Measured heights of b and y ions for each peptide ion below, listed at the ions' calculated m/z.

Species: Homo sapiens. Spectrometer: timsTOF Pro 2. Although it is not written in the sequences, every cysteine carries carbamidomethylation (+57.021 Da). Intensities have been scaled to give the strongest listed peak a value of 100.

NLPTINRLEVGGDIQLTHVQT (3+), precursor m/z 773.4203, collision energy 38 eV
peak_mz=347.1925 y=14 ion=y3
peak_mz=413.7245 y=50 ion=y7++
peak_mz=470.2665 y=26 ion=y8++
peak_mz=484.2514 y=49 ion=y4
peak_mz=585.2991 y=21 ion=y5
peak_mz=690.3675 y=6 ion=b13++
peak_mz=698.3832 y=22 ion=y6
peak_mz=755.3990 y=6 ion=y14++
peak_mz=826.4418 y=30 ion=y7
peak_mz=939.5258 y=6 ion=y8
peak_mz=947.0131 y=25 ion=y17++
peak_mz=986.5342 y=41 ion=b18++
peak_mz=997.5369 y=17 ion=y18++
peak_mz=1046.0632 y=100 ion=y19++
peak_mz=1051.5895 y=20 ion=b9
peak_mz=1111.5742 y=29 ion=y10
peak_mz=1168.5957 y=6 ion=y11
peak_mz=1264.7008 y=14 ion=b12
peak_mz=1267.6641 y=18 ion=y12
peak_mz=1379.7278 y=6 ion=b13
peak_mz=1396.7067 y=6 ion=y13

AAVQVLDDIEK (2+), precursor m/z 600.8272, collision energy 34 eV
peak_mz=389.2395 y=100 ion=y3
peak_mz=469.2769 y=9 ion=b5
peak_mz=504.2664 y=27 ion=y4
peak_mz=582.3610 y=68 ion=b6
peak_mz=619.2933 y=22 ion=y5
peak_mz=697.3879 y=41 ion=b7
peak_mz=732.3774 y=28 ion=y6
peak_mz=831.4458 y=11 ion=y7
peak_mz=959.5044 y=17 ion=y8
peak_mz=1058.5729 y=34 ion=y9

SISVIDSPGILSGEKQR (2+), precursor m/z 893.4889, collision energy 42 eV
peak_mz=288.1554 y=50 ion=b3
peak_mz=387.2238 y=69 ion=b4
peak_mz=431.2725 y=11 ion=y3
peak_mz=500.3079 y=28 ion=b5
peak_mz=615.3348 y=58 ion=b6
peak_mz=617.3365 y=23 ion=y5
peak_mz=702.3668 y=22 ion=b7
peak_mz=704.3686 y=31 ion=y6
peak_mz=817.4526 y=27 ion=y7
peak_mz=930.5367 y=53 ion=y8
peak_mz=969.5251 y=12 ion=b10
peak_mz=987.5582 y=43 ion=y9
peak_mz=1084.6110 y=71 ion=y10
peak_mz=1171.6429 y=10 ion=y11
peak_mz=1286.6699 y=33 ion=y12
peak_mz=1355.7053 y=10 ion=b14
peak_mz=1399.7540 y=100 ion=y13
peak_mz=1498.8224 y=36 ion=y14
peak_mz=1585.8544 y=28 ion=y15